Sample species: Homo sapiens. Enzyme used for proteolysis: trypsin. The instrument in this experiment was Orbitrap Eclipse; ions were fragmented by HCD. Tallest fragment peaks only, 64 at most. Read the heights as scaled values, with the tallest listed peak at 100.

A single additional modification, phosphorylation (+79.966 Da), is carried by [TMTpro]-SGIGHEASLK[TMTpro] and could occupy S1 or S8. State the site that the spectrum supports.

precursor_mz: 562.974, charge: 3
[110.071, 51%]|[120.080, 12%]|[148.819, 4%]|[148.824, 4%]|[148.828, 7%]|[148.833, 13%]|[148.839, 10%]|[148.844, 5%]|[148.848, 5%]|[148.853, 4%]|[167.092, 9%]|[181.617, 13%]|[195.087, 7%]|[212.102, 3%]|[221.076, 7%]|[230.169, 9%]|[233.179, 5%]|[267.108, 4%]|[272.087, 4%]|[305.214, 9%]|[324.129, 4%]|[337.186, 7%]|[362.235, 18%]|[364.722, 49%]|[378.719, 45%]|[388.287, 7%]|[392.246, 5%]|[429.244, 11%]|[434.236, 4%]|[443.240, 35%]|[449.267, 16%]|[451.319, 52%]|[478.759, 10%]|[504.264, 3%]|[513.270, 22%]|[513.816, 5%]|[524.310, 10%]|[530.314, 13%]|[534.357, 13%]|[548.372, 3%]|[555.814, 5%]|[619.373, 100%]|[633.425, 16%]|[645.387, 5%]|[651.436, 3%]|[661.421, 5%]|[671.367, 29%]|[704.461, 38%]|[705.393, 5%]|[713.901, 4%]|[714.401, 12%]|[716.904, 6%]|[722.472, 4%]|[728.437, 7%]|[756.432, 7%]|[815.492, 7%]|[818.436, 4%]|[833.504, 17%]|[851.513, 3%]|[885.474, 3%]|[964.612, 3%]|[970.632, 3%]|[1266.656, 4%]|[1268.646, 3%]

Result: site S8, [TMTpro]-SGIGHEAS[Phospho]LK[TMTpro]. Judged by b5++ at 378.719, b6++ at 443.240 and b4 at 619.373, the fit is to S8 and not to S1.

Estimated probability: 99%
Peak identities: 451.319: y1 | 392.246: b1 | 449.267: b2 | 619.373: b4 | 756.432: b5 | 378.719: b5++ | 885.474: b6 | 443.240: b6++ | 478.759: b7++ | 633.425: y3-H3PO4 | 704.461: y4-H3PO4 | 833.504: y5-H3PO4 | 434.236: b6-H2O++ | 513.270: b8-H3PO4++ | 534.357: a3 | 728.437: a5 | 530.314: parent-H3PO4+++ | 167.092: GH-CO internal | 195.087: GH internal | 267.108: HE internal | 324.129: GHE internal | 110.071: H immonium | 305.214: cleaved tag